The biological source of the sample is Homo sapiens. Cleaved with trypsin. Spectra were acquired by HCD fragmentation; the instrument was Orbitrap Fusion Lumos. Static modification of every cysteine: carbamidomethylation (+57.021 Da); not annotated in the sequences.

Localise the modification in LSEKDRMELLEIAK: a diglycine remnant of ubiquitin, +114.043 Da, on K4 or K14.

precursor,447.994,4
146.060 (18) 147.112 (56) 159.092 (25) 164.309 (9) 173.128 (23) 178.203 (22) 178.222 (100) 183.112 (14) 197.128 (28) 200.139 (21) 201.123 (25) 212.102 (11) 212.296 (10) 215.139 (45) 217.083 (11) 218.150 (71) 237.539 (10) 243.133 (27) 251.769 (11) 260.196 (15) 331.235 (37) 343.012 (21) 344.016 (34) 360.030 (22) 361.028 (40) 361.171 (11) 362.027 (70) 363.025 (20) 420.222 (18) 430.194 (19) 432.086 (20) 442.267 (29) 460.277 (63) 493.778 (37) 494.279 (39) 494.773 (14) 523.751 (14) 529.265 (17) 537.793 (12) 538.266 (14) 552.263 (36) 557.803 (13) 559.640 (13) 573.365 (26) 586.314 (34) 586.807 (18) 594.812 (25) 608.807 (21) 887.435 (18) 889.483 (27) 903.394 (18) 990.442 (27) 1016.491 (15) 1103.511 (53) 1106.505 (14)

site: K4 | peptide: LSEK(gg)DRMELLEIAK. Modification at K4 explains y1 at 147.112, y2 at 218.150 and y4 at 460.277; modification at K14 does not.

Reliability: 0.99
Fragment annotation: 147.112 -> y1; 173.128 -> a2; 183.112 -> b2-H2O; 200.139 -> y2-H2O; 201.123 -> b2; 218.150 -> y2; 331.235 -> y3; 442.267 -> y4-H2O; 460.277 -> y4; 552.263 -> b8²⁺; 573.365 -> y5; 608.807 -> b9²⁺; 1103.511 -> b8